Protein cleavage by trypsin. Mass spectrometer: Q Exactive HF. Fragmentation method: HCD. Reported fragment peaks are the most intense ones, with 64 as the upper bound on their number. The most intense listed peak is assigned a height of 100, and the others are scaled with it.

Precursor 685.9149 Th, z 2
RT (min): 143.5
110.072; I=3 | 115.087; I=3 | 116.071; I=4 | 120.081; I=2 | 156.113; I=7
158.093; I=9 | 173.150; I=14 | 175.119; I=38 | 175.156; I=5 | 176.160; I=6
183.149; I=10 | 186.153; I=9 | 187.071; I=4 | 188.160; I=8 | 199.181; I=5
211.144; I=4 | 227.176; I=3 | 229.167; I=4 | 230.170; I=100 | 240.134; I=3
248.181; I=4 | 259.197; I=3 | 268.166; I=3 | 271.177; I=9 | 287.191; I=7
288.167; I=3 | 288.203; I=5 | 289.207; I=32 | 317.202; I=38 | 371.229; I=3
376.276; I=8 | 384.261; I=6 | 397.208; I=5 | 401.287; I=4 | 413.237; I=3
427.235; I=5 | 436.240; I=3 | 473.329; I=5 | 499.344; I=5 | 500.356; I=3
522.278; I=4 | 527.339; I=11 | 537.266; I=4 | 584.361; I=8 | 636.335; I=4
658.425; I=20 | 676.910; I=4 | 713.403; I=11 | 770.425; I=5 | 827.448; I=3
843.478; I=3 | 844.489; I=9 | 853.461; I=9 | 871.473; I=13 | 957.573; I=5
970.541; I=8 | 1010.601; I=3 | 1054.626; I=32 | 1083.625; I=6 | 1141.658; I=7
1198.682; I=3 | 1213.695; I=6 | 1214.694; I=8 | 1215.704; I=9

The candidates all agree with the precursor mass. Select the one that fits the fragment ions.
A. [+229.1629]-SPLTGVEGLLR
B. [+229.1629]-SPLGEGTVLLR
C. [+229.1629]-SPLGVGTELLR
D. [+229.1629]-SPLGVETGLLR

Answer: B
b and y ions matched in the spectrum: 10 for A, 16 for B, 11 for C and 11 for D.

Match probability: 0.99
Annotated peaks: y1-NH3 (158.09) | y1 (175.12) | PL-CO internal (183.15) | GE internal (187.07) | LL-CO internal (199.18) | PL internal (211.14) | LL internal (227.18) | cleaved tag (230.17) | PLG internal (268.17) | y2-NH3 (271.18) | y2 (288.20) | a1 (289.21) | b1 (317.20) | GTVL internal (371.23) | y3-NH3 (384.26) | PLGE internal (397.21) | y3 (401.29) | a3 (499.34) | y4 (500.36) | b3 (527.34) | b4 (584.36) | y6 (658.43) | parent-H2O^2 (676.91) | b5 (713.40) | b6 (770.43) | a7 (843.48) | y8 (844.49) | b7-H2O (853.46) | b7 (871.47) | y9 (957.57) | b8 (970.54) | y10 (1054.63) | b9 (1083.63)